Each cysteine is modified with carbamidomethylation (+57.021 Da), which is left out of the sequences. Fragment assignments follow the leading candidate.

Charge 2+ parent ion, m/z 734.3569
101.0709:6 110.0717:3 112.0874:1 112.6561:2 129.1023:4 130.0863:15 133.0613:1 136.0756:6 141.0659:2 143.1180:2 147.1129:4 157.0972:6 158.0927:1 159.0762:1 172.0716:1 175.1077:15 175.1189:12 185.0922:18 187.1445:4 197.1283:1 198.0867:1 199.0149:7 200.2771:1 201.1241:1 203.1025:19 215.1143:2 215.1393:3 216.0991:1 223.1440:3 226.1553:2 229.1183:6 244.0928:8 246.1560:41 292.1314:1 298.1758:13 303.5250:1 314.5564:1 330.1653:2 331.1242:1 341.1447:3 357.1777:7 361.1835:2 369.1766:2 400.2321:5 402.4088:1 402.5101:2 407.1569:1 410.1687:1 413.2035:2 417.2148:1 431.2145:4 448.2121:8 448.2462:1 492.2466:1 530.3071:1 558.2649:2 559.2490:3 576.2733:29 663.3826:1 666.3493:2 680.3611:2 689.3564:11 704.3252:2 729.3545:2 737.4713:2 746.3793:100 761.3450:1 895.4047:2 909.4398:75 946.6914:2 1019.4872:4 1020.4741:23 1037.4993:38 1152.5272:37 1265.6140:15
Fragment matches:
101.0709	imm Q
112.0874	imm R-NH3
136.0756	imm Y
158.0927	y1-NH3+
175.1077	a2+
175.1189	y1+
185.0922	b2-H2O+
187.1445	int(TL-CO)
197.1283	int(TL-H2O)
198.0867	int(QS-H2O)
201.1241	int(LD-CO)
203.1025	b2+
215.1393	int(TL)
216.0991	int(QS)
229.1183	int(LD)
244.0928	int(DQ)
246.1560	y2+
292.1314	int(QY)
298.1758	b3-H2O+
330.1653	int(TLD)
331.1242	int(QSD)
357.1777	int(LDQ)
361.1835	y3+
407.1569	int(DQY)
413.2035	b4-H2O+
431.2145	b4+
448.2121	y4+
558.2649	y5-H2O+
559.2490	y5-NH3+
576.2733	y5+
689.3564	y6+
704.3252	b6-H2O+
729.3545	y7-NH3+
746.3793	y7+
761.3450	b7-H2O+
909.4398	y8+
1019.4872	y9-H2O+
1020.4741	y9-NH3+
1037.4993	y9+
1152.5272	y10+
1265.6140	y11+
First choice: TTLDQYGIQSDAR (firm)
Modified residues: none; Chemical formula: C61H98N18O24; Mass error: -0.6 ppm; Matched intensity: 86%; Cleavages seen: 11 of 12; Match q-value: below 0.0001; Protein: PH domain-containing protein (G4VRK9); Residues whose order the peaks leave open: none

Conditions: Organism(s): Schistosoma mansoni. The sample: material: esophageal fragment; time: adult, 45 days after mouse infection. The proteins had been digested by trypsin.